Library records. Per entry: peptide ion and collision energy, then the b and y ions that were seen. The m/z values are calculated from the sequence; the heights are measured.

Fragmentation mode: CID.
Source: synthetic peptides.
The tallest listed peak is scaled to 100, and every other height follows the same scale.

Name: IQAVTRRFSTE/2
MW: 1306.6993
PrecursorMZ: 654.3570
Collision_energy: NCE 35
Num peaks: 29
242.1499 25 b(2)
249.1081 9 y(2)
313.1870 21 b(3)
320.1585 1 y(5)^2
335.2057 1 b(6)^2
336.1401 2 y(3)
398.2090 5 y(6)^2
412.2554 5 b(4)
413.2563 21 b(7)^2
448.7329 6 y(7)^2
483.2086 5 y(4)
486.7905 8 b(8)^2
498.2671 9 y(8)^2
513.3031 11 b(5)
530.3065 17 b(9)^2
533.7856 18 y(9)^2
580.8304 100 b(10)^2
597.8149 14 y(10)^2
639.3097 36 y(5)
669.4042 7 b(6)
795.4108 3 y(6)
825.5054 8 b(7)
896.4584 5 y(7)
972.5737 1 b(8)
995.5269 4 y(8)
1059.6058 1 b(9)
1066.5640 5 y(9)
1160.6534 14 b(10)
1194.6226 1 y(10)

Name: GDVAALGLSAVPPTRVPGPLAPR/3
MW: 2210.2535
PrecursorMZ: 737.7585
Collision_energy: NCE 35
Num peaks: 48
272.1241 1 b(3)
272.1717 1 y(2)
277.1765 1 y(5)^2
343.1612 1 b(4)
343.2088 1 y(3)
354.2136 2 y(7)^2
403.7478 1 y(8)^2
414.1983 2 b(5)
456.2929 1 y(4)
481.7983 1 y(9)^2
527.2824 5 b(6)
532.3222 1 y(10)^2
553.3456 1 y(5)
580.8486 2 y(11)^2
584.3038 2 b(7)
610.3671 2 y(6)
629.3749 100 y(12)^2
678.9092 17 y(13)^2
697.3879 4 b(8)
703.3936 3 b(15)^2
707.4199 12 y(7)
714.4277 14 y(14)^2
752.9277 8 b(16)^2
757.9437 12 y(15)^2
784.4199 4 b(9)
801.4541 1 b(17)^2
806.4883 1 y(8)
814.4858 6 y(16)^2
829.9648 2 b(18)^2
842.9965 19 y(17)^2
855.4570 4 b(10)
878.4912 1 b(19)^2
899.5385 6 y(18)^2
935.0333 4 b(20)^2
935.0571 4 y(19)^2
954.5255 30 b(11)
962.5894 1 y(9)
970.5518 2 b(21)^2
970.5756 2 y(20)^2
1019.0782 1 b(22)^2
1051.5782 1 b(12)
1063.6371 1 y(10)
1077.6233 1 y(22)^2
1160.6898 1 y(11)
1249.6787 1 b(14)
1257.7427 1 y(12)
1405.7798 1 b(15)
1504.8481 1 b(16)

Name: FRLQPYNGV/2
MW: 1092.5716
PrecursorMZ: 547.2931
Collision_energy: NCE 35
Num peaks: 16
175.1077 9 y(2)
273.1634 1 b(4)^2
289.1506 25 y(3)
304.1768 36 b(2)
403.2214 5 b(6)^2
417.2609 33 b(3)
452.2140 17 y(4)
460.2429 46 b(7)^2
488.7536 100 b(8)^2
642.3722 5 b(5)
677.3253 5 y(6)
790.4094 14 y(7)
805.4355 39 b(6)
919.4785 33 b(7)
946.5105 1 y(8)
976.4999 5 b(8)